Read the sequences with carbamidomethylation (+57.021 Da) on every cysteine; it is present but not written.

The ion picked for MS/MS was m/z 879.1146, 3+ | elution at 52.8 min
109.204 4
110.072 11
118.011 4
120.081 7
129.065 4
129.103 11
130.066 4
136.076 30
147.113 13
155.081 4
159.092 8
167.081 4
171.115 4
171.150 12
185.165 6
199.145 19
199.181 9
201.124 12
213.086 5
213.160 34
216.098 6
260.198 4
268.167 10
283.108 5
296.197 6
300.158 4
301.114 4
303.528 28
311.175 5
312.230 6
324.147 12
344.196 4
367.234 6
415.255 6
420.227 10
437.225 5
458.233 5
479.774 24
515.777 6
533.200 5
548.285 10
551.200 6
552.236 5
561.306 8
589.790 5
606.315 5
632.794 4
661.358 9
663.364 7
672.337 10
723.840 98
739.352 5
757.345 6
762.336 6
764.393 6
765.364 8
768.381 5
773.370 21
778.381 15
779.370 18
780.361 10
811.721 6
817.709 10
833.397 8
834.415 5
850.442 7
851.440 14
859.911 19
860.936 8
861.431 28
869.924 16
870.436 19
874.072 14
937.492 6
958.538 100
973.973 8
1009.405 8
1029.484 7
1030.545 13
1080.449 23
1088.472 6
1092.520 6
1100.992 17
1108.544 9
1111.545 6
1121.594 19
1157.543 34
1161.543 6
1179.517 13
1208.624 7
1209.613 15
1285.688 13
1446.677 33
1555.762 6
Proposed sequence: VTITFQNIYPDPTDPKYNMLHK
Match probability: 90%
Modifications: none; Precursor error: +2.6 ppm; Bond coverage: 8 of 21; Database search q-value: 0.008; Source protein: Extracellular solute-binding protein (KB449_27275, A0ABT6TPD2); Position in protein: 66-87; Precursor neutral mass: 2634.322 Da
Matched peaks:
ion	m/z
imm Y	136.076
y14(2+)	859.911
y13(2+)	778.381
y20-NH3(2+)	1209.613
y8	1030.545
y1	147.113
b2	201.124
y1-H2O	129.103
imm H	110.072
y11(2+)	672.337
imm F	120.081
y13	1555.762
b19-NH3(2+)	1111.545
b3-H2O	296.197
y19(2+)	1161.543
y8(2+)	515.777
b4	415.255

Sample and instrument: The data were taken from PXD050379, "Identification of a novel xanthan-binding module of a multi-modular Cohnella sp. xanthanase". The sample was prepared from Cohnella sp. A xanthan-degrading Cohnella sp. isolate from spoiled food thickener was grown on LB, glucose mineral medium or xanthan mineral medium. Culture supernatant secretomes (three biological replicates per medium) were compared by label-free proteomics to find xanthan-induced enzymes, leading to the xanthanase CspXan9 and its novel CBM66 xanthan-binding module. Culture supernatants in LDS buffer, short NuPAGE run, in-gel trypsin digestion; nanoLC C18 110 min gradient on Q Exactive HF-X, positive DDA HCD; MaxQuant LFQ. Conditions of this sample: strain: 56 VKM B-36720; genome: JAZDQE000000000; material: culture supernatant (secretome); extract: in-gel tryptic digest. The proteins were cleaved with trypsin. Fragmentation | HCD.